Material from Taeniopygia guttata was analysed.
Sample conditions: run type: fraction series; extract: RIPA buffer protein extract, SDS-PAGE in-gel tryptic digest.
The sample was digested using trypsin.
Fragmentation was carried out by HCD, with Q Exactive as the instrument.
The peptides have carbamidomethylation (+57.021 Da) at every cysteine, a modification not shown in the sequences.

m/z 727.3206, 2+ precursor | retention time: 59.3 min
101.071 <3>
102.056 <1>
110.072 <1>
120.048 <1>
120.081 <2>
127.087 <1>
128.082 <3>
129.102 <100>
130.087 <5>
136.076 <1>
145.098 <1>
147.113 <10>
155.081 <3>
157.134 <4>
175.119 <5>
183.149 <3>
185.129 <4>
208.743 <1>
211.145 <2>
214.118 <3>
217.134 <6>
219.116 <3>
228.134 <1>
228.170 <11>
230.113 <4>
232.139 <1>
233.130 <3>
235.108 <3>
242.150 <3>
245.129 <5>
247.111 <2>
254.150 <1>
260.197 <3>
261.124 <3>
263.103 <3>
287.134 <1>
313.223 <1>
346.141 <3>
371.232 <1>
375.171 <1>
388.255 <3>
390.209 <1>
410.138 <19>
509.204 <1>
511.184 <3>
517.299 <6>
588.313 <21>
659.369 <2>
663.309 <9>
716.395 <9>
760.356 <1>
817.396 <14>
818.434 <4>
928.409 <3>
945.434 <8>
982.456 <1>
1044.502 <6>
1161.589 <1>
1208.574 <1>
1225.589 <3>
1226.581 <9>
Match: DFM(+15.99)VQGGDPTGTGR (99%)
Precursor mass error: -2.5 ppm
Matched intensity: 24%
Protein match: Peptidyl-prolyl cis-trans isomerase (PPIL1, B5FXA7)
Order not fixed by the main ion series: D1-F2, Q5-G6, G7-D8, P9-T10, G11-T12
What each peak is: [(175.119, "y1 +R"), (232.139, "y2 +G"), (390.209, "y4 +GT"), (588.313, "y6 +PT"), (760.356, "y8 +GD"), (945.434, "y10 +QG"), (1044.502, "y11 +V"), (263.103, "b2 +DF"), (410.138, "b3 +M(+15.99)"), (509.204, "b4 +V"), (928.409, "y10-NH3"), (346.141, "b3-CH4SO"), (235.108, "a2"), (375.171, "internal M(+15.99)VQ"), (101.071, "imm Q"), (120.081, "imm F")]